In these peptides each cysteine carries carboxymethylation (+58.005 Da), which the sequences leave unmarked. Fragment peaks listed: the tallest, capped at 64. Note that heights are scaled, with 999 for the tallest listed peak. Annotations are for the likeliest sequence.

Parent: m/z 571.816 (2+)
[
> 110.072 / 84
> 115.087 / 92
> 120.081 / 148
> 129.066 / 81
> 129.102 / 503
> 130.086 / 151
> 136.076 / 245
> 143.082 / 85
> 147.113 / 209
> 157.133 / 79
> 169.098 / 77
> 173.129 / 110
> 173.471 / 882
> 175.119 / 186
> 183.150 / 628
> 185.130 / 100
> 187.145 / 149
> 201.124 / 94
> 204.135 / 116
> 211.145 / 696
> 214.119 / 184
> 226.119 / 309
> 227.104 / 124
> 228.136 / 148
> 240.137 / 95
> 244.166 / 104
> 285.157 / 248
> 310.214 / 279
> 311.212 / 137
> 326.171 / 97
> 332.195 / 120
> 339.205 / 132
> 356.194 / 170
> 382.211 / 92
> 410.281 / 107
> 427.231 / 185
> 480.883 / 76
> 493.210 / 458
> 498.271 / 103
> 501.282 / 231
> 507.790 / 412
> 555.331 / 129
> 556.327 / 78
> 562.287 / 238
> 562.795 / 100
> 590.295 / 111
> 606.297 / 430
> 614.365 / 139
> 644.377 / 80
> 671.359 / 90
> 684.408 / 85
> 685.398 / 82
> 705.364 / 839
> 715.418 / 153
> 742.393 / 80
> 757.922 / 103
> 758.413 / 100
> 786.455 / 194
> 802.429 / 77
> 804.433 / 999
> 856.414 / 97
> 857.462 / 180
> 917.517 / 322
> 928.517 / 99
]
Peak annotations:
147.113  y1 +K
204.135  y2 +G
332.195  y3 +Q
493.210  y4 +C
606.297  y5 +I
705.364  y6 +V
804.433  y7 +V
917.517  y8 +L
507.790  y9^2 +P
129.066  b2 +GA
226.119  b3 +P
339.205  b4 +L
129.102  y1-H2O
130.086  y1-NH3
311.212  a4
310.214  internal PLV
Match: GAPLVVICQGK, 99%
Modified residues: only the fixed ones | Formula: C50H87N13O15S | Explained intensity: 41% | Bonds covered: 9 of 10 | Organism: Homo sapiens | Observed mass: 1141.617 Da

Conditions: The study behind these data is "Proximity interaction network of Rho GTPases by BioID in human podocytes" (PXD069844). The biological material was derived from Homo sapiens. Recorded for this sample: material: immortalized podocytes, streptavidin pulldown; treatment: BioID bait Cdc42; genotype: wild type. The protease used was trypsin. Recorded on Orbitrap Fusion.